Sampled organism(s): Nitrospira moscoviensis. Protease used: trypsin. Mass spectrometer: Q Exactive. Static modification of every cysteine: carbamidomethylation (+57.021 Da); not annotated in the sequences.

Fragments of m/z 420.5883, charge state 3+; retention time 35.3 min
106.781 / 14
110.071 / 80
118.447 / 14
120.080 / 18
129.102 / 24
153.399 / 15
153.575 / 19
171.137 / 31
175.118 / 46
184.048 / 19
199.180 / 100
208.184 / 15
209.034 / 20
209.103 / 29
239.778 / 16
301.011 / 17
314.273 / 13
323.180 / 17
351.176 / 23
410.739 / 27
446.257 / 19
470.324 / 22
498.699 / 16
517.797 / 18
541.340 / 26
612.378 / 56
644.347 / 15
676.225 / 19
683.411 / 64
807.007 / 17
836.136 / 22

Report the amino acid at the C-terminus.
Arginine (R)

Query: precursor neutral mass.
1258.743 Da, from (m/z − 1.00728) × 3.

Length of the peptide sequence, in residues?
Length: 13 residues.

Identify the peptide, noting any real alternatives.
LIAAAHAAGIPVR - firm

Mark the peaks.
175.12 (y(1)), 541.34 (y(5)), 612.38 (y(6)), 683.41 (y(7)), 410.74 (y(8)++), 446.26 (y(9)++), 199.18 (a(2)), 209.10 (int(AH)), 351.18 (int(AAAH)), 110.07 (immonium H)

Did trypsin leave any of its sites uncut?
No missed cleavages.